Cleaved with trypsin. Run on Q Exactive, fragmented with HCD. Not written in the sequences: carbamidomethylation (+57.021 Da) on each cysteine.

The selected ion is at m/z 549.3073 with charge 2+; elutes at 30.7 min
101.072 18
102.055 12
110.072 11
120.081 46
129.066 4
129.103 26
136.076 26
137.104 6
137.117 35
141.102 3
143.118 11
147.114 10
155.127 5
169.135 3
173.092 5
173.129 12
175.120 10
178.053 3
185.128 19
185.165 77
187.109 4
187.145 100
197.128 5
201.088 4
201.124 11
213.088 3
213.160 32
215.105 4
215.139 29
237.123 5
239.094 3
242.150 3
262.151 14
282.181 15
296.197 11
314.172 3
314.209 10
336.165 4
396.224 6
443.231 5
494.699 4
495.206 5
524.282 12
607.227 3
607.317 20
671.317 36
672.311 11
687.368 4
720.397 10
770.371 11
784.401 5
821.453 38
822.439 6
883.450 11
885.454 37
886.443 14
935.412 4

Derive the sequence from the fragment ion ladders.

The 2+ precursor at m/z 549.3073 corresponds to a neutral mass of 1096.600 Da.

y ladder as read from the C-terminus, with water plus a proton (19.018) as the base:
y1 185.128: +166.110 = R(+10.01)
y2 282.181: +97.053 = P
y3 396.224: +114.043 = N
y4 524.282: +128.058 = Q
y5 671.317: +147.035 = M(+15.99)
y6 784.401: +113.084 = L/I
y7 885.454: +101.053 = T
From the final y ion to the full peptide (MH+): 212.15 = a gap that may be L/I + V (this step gives no order)

The b ions, taken from the N-terminus, build up from a proton (1.007):
b2 213.160: +212.153 = a gap that may be L/I + V (this step gives no order)
b3 314.209: +101.049 = T

Result: [212.153 Da]TLM[Oxidation]QNPR[Label:13C(6)15N(4)], incomplete where a mass is shown. L stands for leucine or isoleucine, which have the same mass.

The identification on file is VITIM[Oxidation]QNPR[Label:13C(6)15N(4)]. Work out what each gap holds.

The gap of 212.153 is VI, calculated 212.152.
The peptide's calculated mass is 1096.594 Da.

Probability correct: 0.99
Interpreted peaks:
m/z 101.07: imm(Q)
m/z 185.13: y1
m/z 185.17: a2
m/z 213.16: b2
m/z 282.18: y2
m/z 296.20: b3-H2O
m/z 314.21: b3
m/z 336.17: y5²⁺
m/z 396.22: y3
m/z 443.23: y7²⁺
m/z 524.28: y4
m/z 607.32: y5-CH4SO
m/z 671.32: y5
m/z 784.40: y6
m/z 821.45: y7-CH4SO
m/z 885.45: y7